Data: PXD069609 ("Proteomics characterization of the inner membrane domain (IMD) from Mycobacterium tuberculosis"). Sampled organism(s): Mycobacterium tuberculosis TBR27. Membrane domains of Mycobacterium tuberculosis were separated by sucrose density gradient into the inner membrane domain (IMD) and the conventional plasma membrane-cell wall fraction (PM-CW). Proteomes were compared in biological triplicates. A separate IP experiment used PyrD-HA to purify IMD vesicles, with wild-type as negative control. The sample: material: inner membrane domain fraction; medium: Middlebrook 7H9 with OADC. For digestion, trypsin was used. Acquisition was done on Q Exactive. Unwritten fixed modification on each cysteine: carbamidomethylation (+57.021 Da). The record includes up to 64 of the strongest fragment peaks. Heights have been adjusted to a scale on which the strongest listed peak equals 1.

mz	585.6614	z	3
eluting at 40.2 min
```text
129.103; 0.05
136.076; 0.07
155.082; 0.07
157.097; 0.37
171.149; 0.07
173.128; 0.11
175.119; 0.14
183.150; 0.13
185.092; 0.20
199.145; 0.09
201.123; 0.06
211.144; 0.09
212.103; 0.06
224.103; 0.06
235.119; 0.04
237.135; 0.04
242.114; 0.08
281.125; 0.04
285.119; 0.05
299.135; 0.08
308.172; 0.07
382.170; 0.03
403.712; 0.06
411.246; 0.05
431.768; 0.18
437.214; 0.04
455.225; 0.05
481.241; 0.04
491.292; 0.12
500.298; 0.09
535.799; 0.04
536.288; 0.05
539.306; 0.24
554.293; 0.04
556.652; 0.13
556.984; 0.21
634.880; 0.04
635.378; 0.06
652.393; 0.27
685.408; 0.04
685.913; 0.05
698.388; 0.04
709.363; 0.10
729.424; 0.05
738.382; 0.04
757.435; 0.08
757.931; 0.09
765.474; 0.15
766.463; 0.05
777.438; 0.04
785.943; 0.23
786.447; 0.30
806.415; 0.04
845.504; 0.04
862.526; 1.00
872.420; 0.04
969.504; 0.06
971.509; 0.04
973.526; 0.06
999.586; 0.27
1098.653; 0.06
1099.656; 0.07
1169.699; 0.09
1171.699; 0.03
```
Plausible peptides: {"SPGGSTVAVHPLLGAHVR": "very high"}
Mods: none
Elemental formula: C77H127N25O22
Calculated monoisotopic mass: 1753.9588 Da
Intensity explained: 80%
Bond coverage: 15 of 17
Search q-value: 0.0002
Taxon: Mycobacterium tuberculosis
Residues whose order the peaks leave open: G14-A15, H16-V17
Labelled peaks:
```text
129.103; 0.05 ?
136.076; 0.07 ?
155.082; 0.07 int PG
157.097; 0.37 a2
171.149; 0.07 ?
173.128; 0.11 int TV-28
175.119; 0.14 y1
183.150; 0.13 int PL-28
185.092; 0.20 b2
199.145; 0.09 ?
201.123; 0.06 int TV
211.144; 0.09 int PL
212.103; 0.06 int PGG
224.103; 0.06 b3-18
235.119; 0.04 int HP
237.135; 0.04 int VH
242.114; 0.08 b3
281.125; 0.04 b4-18
285.119; 0.05 ?
299.135; 0.08 b4
308.172; 0.07 int AVH
382.170; 0.03 ?
403.712; 0.06 ?
411.246; 0.05 y3
431.768; 0.18 y8^2
437.214; 0.04 ?
455.225; 0.05 ?
481.241; 0.04 ?
491.292; 0.12 ?
500.298; 0.09 y9^2
535.799; 0.04 ?
536.288; 0.05 ?
539.306; 0.24 y5
554.293; 0.04 ?
556.652; 0.13 y17^3
556.984; 0.21 y17^3+i
634.880; 0.04 y12^2
635.378; 0.06 ?
652.393; 0.27 y6
685.408; 0.04 y13^2
685.913; 0.05 y13^2+i
698.388; 0.04 ?
709.363; 0.10 ?
729.424; 0.05 ?
738.382; 0.04 b9-18
757.435; 0.08 y15^2
757.931; 0.09 y15^2+i
765.474; 0.15 y7
766.463; 0.05 ?
777.438; 0.04 y16-17^2
785.943; 0.23 y16^2
786.447; 0.30 y16^2+i
806.415; 0.04 ?
845.504; 0.04 y8-17
862.526; 1.00 y8
872.420; 0.04 ?
969.504; 0.06 ?
971.509; 0.04 ?
973.526; 0.06 ?
999.586; 0.27 y9
1098.653; 0.06 y10
1099.656; 0.07 y10+i
1169.699; 0.09 y11
1171.699; 0.03 ?
```